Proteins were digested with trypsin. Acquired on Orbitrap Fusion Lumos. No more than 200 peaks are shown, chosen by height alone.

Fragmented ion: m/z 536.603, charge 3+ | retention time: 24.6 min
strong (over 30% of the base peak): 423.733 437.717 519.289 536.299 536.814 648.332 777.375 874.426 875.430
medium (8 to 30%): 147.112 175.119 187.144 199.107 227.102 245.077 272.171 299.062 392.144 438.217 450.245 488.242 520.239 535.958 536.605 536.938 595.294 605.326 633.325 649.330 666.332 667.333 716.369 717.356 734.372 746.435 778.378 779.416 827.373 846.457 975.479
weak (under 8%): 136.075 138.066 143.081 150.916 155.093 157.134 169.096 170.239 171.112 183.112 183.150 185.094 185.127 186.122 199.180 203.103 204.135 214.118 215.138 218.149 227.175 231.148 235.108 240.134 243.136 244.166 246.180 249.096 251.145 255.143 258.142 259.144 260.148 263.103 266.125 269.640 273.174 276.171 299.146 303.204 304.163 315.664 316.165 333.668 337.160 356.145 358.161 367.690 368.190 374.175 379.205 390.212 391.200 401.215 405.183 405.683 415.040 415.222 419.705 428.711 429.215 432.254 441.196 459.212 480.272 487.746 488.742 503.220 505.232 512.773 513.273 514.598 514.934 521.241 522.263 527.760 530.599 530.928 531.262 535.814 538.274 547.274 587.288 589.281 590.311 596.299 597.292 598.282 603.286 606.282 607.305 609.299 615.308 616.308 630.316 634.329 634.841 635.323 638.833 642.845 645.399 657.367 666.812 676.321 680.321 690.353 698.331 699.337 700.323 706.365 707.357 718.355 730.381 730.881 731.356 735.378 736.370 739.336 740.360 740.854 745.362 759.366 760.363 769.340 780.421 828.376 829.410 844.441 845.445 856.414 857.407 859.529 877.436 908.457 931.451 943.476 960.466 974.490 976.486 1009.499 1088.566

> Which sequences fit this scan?
KFDELTPEESKER - 0.99

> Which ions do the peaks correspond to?
mz,ion
874.426,y7
437.717,y7++
648.332,y5
875.430,y7 M+1
777.375,y6
519.289,y4
716.369,b6-H2O
633.325,b5
734.372,b6
438.217,y7++ M+1
536.605,p+++
175.119,y1
536.938,p+++ M+1
975.479,y8
488.242,y8++
520.239,b4
227.102,PE internal
392.144,FDE internal
649.330,y5 M+1
245.077,DE internal
199.107,TP internal
187.144,LT-CO internal
778.378,y6 M+1
605.326,a5
634.329,b5 M+1
432.254,y3
391.200,b3
530.599,p-H2O+++
215.138,LT internal
740.360,y12++
358.161,DEL internal
856.414,y7-H2O
459.212,DELT internal
976.486,y8 M+1
315.664,y5-H2O++
263.103,FD internal
260.148,y4++
759.366,y6-H2O
735.378,b6 M+1
488.742,y8++ M+1
609.299,y10++
960.466,b8
428.711,y7-H2O++
630.316,y5-H2O
521.241,b4 M+1
367.690,b6++
731.356,y12-H2O++
760.363,y6-H2O M+1
304.163,y2
666.812,y11++
356.145,PEE internal
503.220,b4-NH3
276.171,b2
259.144,b2-NH3
615.308,b5-H2O
505.232,FDEL internal
374.175,b3-NH3
368.190,b6++ M+1
1088.566,y9
316.165,y5-H2O++ M+1
429.215,y7-H2O++ M+1
251.145,y4-H2O++
171.112,TP-CO internal
235.108,FD-CO internal
243.136,EL internal

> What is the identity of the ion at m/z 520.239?
m/z 520.239 is identified as b4, representing the first 4 residues (KFDE), charge 1+.